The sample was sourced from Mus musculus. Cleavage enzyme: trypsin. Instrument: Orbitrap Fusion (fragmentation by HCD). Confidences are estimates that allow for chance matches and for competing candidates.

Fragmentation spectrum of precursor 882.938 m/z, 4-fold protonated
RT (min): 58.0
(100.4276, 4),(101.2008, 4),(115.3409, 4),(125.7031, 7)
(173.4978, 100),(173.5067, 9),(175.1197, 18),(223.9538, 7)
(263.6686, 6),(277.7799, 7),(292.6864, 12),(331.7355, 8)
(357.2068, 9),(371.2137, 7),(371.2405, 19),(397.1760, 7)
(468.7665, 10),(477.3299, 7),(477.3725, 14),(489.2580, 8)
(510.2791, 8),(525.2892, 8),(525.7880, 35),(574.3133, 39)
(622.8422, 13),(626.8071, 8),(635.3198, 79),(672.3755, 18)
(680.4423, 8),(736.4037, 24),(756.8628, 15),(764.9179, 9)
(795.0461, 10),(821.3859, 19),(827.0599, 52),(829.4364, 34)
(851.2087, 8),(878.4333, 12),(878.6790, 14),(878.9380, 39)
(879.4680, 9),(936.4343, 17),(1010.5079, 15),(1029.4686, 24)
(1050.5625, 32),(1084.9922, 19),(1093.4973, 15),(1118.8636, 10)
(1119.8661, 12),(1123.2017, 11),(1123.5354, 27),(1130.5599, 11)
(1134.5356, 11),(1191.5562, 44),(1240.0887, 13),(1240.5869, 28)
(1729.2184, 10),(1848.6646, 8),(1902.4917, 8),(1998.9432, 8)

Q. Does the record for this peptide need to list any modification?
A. Yes. Mods: a TMTpro tag on the N-terminus and deamidation on Q25.

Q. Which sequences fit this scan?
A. [TMTpro]-RPQYSNPPVQGEVMEGADNQGAGEQ[Deamidated]GRPVR
Certainty: probable

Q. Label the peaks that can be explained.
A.
175.1197 → y1
371.2405 → y3
292.6864 → y5^2+
357.2068 → y6^2+
635.3198 → y12^2+
756.8628 → y15^2+
821.3859 → y16^2+
936.4343 → y18^2+
1029.4686 → y20^2+
1093.4973 → y21^2+
1191.5562 → y23^2+
1240.0887 → y24^2+
827.0599 → y24^3+
468.7665 → b5^2+
1050.5625 → b6
525.7880 → b6^2+
574.3133 → b7^2+
622.8422 → b8^2+
672.3755 → b9^2+
736.4037 → b10^2+
764.9179 → b11^2+
829.4364 → b12^2+
1130.5599 → b18^2+
1010.5079 → y10-NH3
626.8071 → y12-NH3^2+
1084.9922 → y21-NH3^2+
878.4333 → precursor-H2O^4+
878.6790 → precursor-NH3^4+
1240.5869 → y24^2+ isotope

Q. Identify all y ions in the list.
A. y1, y3, y5, y6, y12, y15, y16, y18, y20, y21, y23 and y24.